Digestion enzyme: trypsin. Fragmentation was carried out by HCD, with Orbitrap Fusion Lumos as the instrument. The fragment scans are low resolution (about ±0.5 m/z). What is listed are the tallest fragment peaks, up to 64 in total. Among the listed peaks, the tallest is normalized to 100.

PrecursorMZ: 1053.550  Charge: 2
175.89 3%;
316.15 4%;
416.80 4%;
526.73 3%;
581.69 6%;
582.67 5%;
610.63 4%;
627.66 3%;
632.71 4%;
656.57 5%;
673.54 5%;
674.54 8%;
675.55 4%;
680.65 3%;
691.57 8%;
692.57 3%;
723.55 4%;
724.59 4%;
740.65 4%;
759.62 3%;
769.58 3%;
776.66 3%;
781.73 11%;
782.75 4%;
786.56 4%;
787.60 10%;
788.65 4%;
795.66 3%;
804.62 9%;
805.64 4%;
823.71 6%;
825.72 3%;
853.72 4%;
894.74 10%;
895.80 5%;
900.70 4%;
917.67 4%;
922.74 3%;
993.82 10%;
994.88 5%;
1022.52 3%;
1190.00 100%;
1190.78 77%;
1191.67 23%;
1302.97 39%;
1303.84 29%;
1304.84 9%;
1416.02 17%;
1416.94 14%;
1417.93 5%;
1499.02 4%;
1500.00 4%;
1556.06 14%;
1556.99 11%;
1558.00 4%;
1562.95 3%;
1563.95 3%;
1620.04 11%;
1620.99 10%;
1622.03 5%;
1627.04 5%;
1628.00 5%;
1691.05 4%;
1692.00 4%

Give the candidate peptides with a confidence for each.
TANEAGM[+15.9949]IIPVVITVYQDR (confidence 99%)

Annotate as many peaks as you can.
y4 = 581.69 | b7-H2O = 673.54 | b7-NH3 = 674.54 | b7-NH3 iso1 = 675.55 | y5 = 680.65 | b7 = 691.57 | b7 iso1 = 692.57 | a8 = 776.66 | y6 = 781.73 | y6 iso1 = 782.75 | b8-H2O = 786.56 | b8-NH3 = 787.60 | b8-NH3 iso1 = 788.65 | b8 = 804.62 | b8 iso1 = 805.64 | y7 = 894.74 | y7 iso1 = 895.80 | b9-NH3 = 900.70 | b9 = 917.67 | y8 = 993.82 | y8 iso1 = 994.88 | y10 = 1190.00 | y11 = 1302.97 | y11 iso1 = 1303.84 | y12 = 1416.02 | y12 iso1 = 1416.94 | y13 = 1562.95 | y13 iso1 = 1563.95 | y14 = 1620.04 | y14 iso1 = 1620.99 | y15 = 1691.05 | y15 iso1 = 1692.00

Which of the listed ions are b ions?
b7, b8 and b9.

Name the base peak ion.
m/z 1190.00 is due to y10, that is, the last 10 residues (PVVITVYQDR), charge 1+.

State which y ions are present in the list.
y4, y5, y6, y7, y8, y10, y11, y12, y13, y14 and y15.